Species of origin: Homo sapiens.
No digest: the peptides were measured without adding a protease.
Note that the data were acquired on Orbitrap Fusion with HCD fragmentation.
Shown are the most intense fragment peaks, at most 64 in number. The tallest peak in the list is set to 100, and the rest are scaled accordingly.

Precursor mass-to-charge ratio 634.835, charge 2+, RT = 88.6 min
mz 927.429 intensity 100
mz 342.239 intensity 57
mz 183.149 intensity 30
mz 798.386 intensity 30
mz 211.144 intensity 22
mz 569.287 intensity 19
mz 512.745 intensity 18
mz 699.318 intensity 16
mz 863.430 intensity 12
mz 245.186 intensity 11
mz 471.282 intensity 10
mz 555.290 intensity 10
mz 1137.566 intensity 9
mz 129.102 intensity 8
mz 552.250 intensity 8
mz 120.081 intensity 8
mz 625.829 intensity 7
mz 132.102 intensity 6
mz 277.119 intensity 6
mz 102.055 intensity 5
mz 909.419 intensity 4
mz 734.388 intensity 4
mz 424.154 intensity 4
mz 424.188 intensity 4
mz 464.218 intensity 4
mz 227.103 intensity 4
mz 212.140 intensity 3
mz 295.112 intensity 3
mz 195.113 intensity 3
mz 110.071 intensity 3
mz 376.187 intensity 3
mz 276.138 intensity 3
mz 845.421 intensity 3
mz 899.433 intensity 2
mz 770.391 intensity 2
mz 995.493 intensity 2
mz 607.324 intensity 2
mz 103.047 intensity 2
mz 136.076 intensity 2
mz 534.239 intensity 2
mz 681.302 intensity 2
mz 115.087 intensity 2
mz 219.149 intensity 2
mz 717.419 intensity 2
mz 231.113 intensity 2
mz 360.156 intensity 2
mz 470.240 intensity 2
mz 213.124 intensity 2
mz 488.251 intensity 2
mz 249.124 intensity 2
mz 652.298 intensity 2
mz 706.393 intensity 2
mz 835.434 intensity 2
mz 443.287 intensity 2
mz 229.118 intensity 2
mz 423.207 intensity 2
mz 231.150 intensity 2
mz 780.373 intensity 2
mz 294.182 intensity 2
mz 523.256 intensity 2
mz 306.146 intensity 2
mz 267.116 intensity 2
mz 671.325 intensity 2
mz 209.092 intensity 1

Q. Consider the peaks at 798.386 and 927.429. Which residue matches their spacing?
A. Peak-to-peak difference 129.043; matches glutamate (E), residue mass 129.043.

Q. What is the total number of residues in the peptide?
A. The peptide is 10 residues long.

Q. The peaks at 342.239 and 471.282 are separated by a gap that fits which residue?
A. Gap: 129.043 | Match: glutamate (E) | Residue mass: 129.043

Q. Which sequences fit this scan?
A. KM(ox)FEFVEPLL (99%)

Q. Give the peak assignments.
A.
132.102: y1
245.186: y2
342.239: y3
471.282: y4
717.419: y6
276.138: b2
423.207: b3
552.250: b4
699.318: b5
798.386: b6
927.429: b7
464.218: b7++
512.745: b8++
1137.566: b9
569.287: b9++
212.140: b2-CH4SO
488.251: b4-CH4SO
534.239: b4-H2O
681.302: b5-H2O
734.388: b6-CH4SO
780.373: b6-H2O
863.430: b7-CH4SO
909.419: b7-H2O
671.325: a5
770.391: a6
899.433: a7
625.829: precursor-H2O++
183.149: int. PL-CO
209.092: int. EP-H2O
211.144: int. PL
227.103: int. EP
229.118: int. VE
249.124: int. FE-CO
267.116: int. M(ox)F-CO
277.119: int. FE
295.112: int. M(ox)F
376.187: int. EFV
424.154: int. M(ox)FE
424.188: int. FEF
523.256: int. FEFV
102.055: immonium E
120.081: immonium F

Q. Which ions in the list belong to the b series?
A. b2, b3, b4, b5, b6, b7, b8 and b9.